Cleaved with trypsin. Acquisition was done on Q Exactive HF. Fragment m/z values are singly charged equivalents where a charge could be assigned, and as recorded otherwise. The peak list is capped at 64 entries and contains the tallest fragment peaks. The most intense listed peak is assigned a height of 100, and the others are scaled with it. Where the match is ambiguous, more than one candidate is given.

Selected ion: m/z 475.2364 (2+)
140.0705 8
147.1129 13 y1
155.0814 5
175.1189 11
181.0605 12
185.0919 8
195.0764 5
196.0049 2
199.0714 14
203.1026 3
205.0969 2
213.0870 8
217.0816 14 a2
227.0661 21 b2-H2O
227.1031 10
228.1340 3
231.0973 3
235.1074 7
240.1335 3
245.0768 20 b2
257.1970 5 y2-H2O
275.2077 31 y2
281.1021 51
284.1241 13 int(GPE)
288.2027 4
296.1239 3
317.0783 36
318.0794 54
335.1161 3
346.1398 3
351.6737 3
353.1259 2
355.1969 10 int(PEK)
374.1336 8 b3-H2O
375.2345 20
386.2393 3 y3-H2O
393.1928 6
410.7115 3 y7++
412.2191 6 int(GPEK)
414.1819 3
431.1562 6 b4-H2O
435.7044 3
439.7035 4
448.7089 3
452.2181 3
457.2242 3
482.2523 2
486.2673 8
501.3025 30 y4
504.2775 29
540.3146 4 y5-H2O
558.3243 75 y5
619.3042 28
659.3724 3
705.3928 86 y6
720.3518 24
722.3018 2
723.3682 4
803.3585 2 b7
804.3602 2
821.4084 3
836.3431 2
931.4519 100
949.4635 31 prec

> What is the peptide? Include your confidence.
EDFGPEKK (prob. 0.99)

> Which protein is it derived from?
Microtubule-associated protein 1B (Map1b, P14873), residues 1465 to 1472.